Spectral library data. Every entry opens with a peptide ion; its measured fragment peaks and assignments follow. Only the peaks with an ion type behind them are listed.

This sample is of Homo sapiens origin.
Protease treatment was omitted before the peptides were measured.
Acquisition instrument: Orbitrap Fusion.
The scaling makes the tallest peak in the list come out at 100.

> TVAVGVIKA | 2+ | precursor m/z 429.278
74.06 5 a1
84.08 9 immonium K-NH3
86.10 29 immonium L/I
129.10 41 internal VG-CO
143.12 10 internal VA-CO
157.10 3 internal VG
171.11 8 internal VA
173.13 85 a2
201.12 41 b2
218.15 11 y2
228.13 10 internal AVG
242.19 7 internal IK
256.17 2 internal VGV
272.16 11 b3
327.20 11 internal VAVG
331.23 5 y3
371.23 2 b4
412.29 3 y4-H2O
420.27 3 precursor-H2O++
487.32 17 y5
586.39 14 y6
640.40 2 b7
657.43 100 y7
857.55 31 precursor
Reliability: 99%

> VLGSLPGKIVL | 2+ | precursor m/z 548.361
84.08 7 immonium K-NH3
86.10 62 immonium L/I
132.10 6 y1
185.17 20 a2
213.16 11 b2
240.14 3 internal LGS-H2O
258.15 3 internal LGS
283.18 17 internal PGK
339.21 3 b4-H2O
396.26 11 internal LPGK
452.29 3 b5-H2O
470.30 9 b5
495.33 15 internal PGKIV
626.43 35 y6
739.51 4 y7
752.47 7 b8
865.56 17 b9
883.57 27 y9
964.63 30 b10
1095.72 100 precursor
Reliability: 99%

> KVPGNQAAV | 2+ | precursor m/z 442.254
84.04 8 immonium Q-NH3
84.08 26 immonium K-NH3
101.07 6 immonium Q
118.09 33 y1
155.08 7 internal PG
189.12 14 y2
228.17 28 b2
269.12 15 internal PGN
348.20 14 b7++
397.18 16 internal PGNQ
468.22 21 internal PGNQA
539.25 14 internal PGNQAA
624.35 13 b6
656.34 100 y7
695.38 28 b7
766.42 92 b8
883.50 21 precursor
Reliability: 98%